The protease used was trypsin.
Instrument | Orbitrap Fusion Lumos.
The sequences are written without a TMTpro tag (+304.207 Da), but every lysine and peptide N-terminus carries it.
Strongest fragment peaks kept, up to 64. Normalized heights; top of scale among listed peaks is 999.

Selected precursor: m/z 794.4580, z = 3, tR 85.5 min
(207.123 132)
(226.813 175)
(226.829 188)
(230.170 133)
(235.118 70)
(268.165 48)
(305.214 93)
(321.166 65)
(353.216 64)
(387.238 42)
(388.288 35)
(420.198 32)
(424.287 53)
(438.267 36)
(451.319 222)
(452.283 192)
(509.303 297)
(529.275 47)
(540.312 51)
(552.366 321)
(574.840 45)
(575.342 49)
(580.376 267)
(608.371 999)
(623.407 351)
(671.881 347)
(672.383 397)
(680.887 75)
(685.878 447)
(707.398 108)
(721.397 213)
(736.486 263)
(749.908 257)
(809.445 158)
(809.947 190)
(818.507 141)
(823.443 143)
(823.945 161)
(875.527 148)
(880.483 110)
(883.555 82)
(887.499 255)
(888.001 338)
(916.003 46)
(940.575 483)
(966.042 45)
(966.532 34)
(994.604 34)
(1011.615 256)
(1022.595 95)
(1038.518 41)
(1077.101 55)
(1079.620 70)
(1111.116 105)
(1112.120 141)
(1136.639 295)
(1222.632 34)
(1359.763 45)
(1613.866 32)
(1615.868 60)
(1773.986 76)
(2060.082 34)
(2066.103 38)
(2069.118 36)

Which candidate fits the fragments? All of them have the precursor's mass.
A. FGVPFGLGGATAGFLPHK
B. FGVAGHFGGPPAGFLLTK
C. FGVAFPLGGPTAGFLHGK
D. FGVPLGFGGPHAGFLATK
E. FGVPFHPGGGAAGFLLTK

Option D: FGVPLGFGGPHAGFLATK.

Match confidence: 99%
Ions assigned: y1 +K at 451.319, y2 +T at 552.366, y3 +A at 623.407, y4 +L at 736.486, y5 +F at 883.555, y6 +G at 940.575, y7 +A at 1011.615, y8²⁺ +H at 574.840, y11 +GGP at 1359.763, y15 at 1773.986, y15²⁺ at 887.499, b1 +F at 452.283, b2 +G at 509.303, b3 +V at 608.371, b5 +PL at 818.507, b6 +G at 875.527, b7 +F at 1022.595, b8 +G at 1079.620, b9 +G at 1136.639, b11²⁺ +PH at 685.878, b12²⁺ +A at 721.397, b13²⁺ +G at 749.908, b14²⁺ +F at 823.443, a1 at 424.287, a3 at 580.376, a7 at 994.604, internal-PH-CO at 207.123, internal-PH at 235.118, internal-PLG at 268.165, internal-PLGFGG at 529.275, tag ion at 305.214, y8²⁺ isotope at 575.342, b14²⁺ isotope at 823.945, y15²⁺ isotope at 888.001